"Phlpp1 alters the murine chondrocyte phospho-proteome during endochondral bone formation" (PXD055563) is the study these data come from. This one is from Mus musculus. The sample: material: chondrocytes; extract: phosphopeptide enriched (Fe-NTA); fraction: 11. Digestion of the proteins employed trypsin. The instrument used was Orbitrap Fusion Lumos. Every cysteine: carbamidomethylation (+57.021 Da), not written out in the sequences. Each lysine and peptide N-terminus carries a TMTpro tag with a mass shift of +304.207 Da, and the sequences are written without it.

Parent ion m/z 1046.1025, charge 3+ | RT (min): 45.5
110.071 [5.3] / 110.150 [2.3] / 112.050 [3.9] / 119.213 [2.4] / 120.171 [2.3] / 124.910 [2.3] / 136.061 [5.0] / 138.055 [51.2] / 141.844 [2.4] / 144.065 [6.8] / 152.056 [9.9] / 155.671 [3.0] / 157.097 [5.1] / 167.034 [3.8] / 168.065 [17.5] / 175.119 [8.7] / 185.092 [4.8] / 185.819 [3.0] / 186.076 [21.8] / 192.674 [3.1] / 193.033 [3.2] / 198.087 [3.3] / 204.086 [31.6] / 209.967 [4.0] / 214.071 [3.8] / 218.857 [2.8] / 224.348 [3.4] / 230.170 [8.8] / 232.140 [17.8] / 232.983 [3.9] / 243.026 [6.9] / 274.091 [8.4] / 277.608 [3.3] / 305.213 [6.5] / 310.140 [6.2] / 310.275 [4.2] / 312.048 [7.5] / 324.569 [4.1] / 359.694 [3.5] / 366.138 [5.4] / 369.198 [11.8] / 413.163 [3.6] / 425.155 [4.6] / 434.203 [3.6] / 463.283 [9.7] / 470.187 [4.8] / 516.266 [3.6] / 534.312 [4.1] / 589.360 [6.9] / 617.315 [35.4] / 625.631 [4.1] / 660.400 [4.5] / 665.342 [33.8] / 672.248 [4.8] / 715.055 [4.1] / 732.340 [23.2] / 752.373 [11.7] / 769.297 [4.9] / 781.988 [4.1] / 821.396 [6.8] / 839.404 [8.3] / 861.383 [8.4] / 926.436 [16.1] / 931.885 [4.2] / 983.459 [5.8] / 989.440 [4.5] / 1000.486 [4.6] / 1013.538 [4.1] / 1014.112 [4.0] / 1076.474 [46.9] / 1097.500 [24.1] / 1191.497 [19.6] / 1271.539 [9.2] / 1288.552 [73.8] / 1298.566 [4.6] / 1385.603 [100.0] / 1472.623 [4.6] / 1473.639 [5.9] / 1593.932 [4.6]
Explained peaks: y(12)+ = 1385.603, y(11)+ = 1288.552, y(9)+ = 1076.474, y(5)+ = 617.315, b(4)+ = 665.342, b(9)+ = 1097.500, y(6)+ = 732.340, y(10)+ = 1191.497, y(2)+ = 232.140, b(7)+ = 926.436, y(3)+ = 369.198, b(5)+ = 752.373, b(2)+ = 463.283, y(1)+ = 175.119, y(7)+ = 861.383, b(6)+ = 839.404, b(6)-H2O+ = 821.396, cleaved tag = 305.213, internal-PPD = 310.140, b(8)+ = 983.459, H immonium = 110.071, internal-SP-CO = 157.097, internal-PDSQED = 672.248, internal-SP = 185.092, y(13)+ = 1472.623, y(8)+ = 989.440, y(4)+ = 516.266
Peptide candidates:
1) GTSDSSSGNVS[+79.9663]EGDSPPDSQEDTFHGR (prob. 0.60)
2) GTSDSSSGNVSEGDS[+79.9663]PPDSQEDTFHGR (prob. 0.40)
Same sequence; the site is what is uncertain.
From protein: PHD finger protein 10 (Phf10, Q9D8M7)
Residues: 316-342
Taxon: Mus musculus